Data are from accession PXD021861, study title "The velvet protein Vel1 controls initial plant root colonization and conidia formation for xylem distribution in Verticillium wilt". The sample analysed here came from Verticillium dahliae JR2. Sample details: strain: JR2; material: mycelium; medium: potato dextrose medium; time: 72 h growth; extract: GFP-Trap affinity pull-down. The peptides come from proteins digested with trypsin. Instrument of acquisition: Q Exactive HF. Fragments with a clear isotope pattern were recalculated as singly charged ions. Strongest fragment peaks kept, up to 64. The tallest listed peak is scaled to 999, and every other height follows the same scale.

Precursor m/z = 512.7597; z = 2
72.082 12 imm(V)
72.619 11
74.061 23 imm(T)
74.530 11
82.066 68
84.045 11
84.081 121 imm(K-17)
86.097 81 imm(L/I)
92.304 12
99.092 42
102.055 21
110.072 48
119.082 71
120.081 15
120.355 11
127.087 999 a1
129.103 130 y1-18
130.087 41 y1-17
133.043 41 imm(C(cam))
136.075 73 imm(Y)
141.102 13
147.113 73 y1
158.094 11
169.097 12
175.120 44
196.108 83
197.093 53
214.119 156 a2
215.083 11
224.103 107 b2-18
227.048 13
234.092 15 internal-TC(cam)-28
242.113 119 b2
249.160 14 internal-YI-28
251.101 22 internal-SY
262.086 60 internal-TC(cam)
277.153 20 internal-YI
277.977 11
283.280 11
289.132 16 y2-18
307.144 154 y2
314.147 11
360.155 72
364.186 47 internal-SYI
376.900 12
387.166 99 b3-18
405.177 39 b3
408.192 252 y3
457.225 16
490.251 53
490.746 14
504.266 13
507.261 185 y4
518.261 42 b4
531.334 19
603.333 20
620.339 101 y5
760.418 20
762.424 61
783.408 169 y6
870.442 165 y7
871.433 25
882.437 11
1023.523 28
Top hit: (cam)-PSYIVTC(cam)K
Confidence: probable
Modified residues: carbamidomethylation on the N-terminus and carbamidomethylation on C7
Monoisotopic mass: 1023.5059 Da
Explained intensity: 78%
Bonds covered: 7 of 7
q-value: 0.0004